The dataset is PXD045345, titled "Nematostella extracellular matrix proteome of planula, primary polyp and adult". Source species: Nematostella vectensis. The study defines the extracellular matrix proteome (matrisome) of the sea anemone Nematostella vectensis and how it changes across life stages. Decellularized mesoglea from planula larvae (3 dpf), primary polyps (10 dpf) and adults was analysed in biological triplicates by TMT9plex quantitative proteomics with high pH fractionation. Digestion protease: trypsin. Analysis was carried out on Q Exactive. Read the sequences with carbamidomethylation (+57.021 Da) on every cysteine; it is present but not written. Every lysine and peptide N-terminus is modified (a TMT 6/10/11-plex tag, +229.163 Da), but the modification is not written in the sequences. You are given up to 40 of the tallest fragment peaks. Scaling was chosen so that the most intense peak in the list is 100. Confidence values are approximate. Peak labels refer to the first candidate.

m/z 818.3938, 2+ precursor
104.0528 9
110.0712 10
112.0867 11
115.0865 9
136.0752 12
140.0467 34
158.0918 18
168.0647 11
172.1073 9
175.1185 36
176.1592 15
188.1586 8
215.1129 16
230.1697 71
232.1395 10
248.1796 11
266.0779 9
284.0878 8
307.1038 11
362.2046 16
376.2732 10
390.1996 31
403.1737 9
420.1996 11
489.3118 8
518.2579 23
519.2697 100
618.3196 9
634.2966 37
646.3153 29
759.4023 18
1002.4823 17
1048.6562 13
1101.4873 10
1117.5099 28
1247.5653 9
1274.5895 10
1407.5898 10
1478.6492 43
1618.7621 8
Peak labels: imm(M) = 104.0528; imm(R-NH3) = 112.0867; y1-NH3 = 158.0918; y1 = 175.1185; y2-NH3 = 215.1129; tag ion = 230.1697; y2 = 232.1395; a1 = 362.2046; b1 = 390.1996; y4-NH3 = 403.1737; y4 = 420.1996; b2 = 518.2579; y5 = 519.2697; a3 = 618.3196; y6 = 634.2966; b3 = 646.3153; b4 = 759.4023; b6 = 1002.4823; y10-NH3 = 1101.4873; b7 = 1117.5099
Plausible peptides:
- CQQLQDDVGMGR, 0.99
PTMs: only the fixed ones
Formula: C62[13C]4H111N20[15N]O23S2
Monoisotopic mass: 1634.7708 Da
Precursor error: +1.4 ppm
Share of listed intensity explained: 66%
Bonds covered: 9 of 11
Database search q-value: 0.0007
Residues whose order the peaks leave open: Q5-D6, G9-M10